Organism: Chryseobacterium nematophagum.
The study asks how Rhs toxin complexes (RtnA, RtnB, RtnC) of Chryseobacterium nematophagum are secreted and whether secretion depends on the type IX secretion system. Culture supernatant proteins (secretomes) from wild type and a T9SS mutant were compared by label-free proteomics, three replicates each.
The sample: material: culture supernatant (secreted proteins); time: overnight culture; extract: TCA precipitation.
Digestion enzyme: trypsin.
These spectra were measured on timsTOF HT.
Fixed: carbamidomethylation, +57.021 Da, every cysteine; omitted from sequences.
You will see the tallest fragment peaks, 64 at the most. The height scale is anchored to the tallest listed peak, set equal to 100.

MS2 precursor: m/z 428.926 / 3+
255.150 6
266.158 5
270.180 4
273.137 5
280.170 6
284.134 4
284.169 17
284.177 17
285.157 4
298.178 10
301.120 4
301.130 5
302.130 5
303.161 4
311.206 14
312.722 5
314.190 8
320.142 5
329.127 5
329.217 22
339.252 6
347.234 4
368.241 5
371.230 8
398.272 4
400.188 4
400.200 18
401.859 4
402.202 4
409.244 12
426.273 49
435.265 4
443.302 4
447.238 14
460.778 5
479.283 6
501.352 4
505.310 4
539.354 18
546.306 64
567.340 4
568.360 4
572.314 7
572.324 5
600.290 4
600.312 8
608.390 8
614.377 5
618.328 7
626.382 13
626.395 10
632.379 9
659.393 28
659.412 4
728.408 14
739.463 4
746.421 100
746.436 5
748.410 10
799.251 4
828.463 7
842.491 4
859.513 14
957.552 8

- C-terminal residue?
  K = lysine.

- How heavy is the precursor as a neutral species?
  Take the m/z, subtract 1.00728, multiply what remains by 3, and you get 1283.756 Da.

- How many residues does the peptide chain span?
  It has 11 residues.

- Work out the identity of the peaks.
  y2 at 284.169 | y3 at 447.238 | y4 at 546.306 | y5 at 659.393 | y6 at 746.421 | y7 at 859.513 | b3 at 329.217 | b4 at 426.273 | b5 at 539.354 | b5(2+) at 270.180 | b6 at 626.382 | b7 at 739.463 | y6-H2O at 728.408 | y7-NH3 at 842.491 | b3-H2O at 311.206 | b4-NH3 at 409.244 | internal YH-CO at 273.137 | internal PIS at 298.178 | internal YH at 301.130 | internal VYH at 400.200

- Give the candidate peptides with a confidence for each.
  * SKIPISLVYHK - 0.99

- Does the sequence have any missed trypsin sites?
  1, on the C-terminal side of K2.

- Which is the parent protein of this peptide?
  Proline-specific endopeptidase (D1632_03080, A0A3M7LFX3), residues 429 to 439 (other genes whose proteins hold it: 1).